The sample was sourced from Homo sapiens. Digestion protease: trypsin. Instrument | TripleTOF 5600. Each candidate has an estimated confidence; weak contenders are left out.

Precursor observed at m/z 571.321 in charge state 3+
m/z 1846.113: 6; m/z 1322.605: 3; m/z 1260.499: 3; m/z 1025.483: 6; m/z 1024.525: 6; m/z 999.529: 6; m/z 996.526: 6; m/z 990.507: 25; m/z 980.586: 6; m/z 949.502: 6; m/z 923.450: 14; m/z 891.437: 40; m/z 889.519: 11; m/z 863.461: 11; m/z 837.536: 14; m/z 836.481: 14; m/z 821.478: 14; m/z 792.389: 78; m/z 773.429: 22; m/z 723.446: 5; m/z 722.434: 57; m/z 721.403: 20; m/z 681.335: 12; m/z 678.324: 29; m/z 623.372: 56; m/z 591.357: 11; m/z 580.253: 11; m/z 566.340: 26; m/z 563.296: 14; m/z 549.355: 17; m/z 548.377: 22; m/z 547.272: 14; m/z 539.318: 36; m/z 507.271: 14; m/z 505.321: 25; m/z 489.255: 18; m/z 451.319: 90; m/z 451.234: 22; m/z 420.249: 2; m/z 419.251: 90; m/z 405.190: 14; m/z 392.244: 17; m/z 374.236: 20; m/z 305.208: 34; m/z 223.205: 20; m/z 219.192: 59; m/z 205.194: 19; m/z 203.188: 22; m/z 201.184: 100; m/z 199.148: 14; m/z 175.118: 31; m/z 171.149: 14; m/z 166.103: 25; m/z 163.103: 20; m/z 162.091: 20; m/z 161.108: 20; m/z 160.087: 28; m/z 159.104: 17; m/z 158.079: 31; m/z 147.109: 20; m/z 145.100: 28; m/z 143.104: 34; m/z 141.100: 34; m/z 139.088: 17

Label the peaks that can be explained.
- y1+, 451.319
- y2+, 566.340
- y3+, 623.372
- y4+, 722.434
- b1+, 392.244
- b4+, 678.324
- b5+, 792.389
- b6+, 891.437
- b7+, 990.507
- b2-NH3+, 489.255

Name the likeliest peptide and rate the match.
(+304.21)-SNGDNVVVGDK(+304.21)
Probability correct: 99%

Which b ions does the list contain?
b1, b4, b5, b6 and b7.

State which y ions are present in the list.
y1, y2, y3 and y4.

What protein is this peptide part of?
Inositol 1,4,5-trisphosphate-gated calcium channel ITPR3 (ITPR3, Q14573), residues 172 to 182.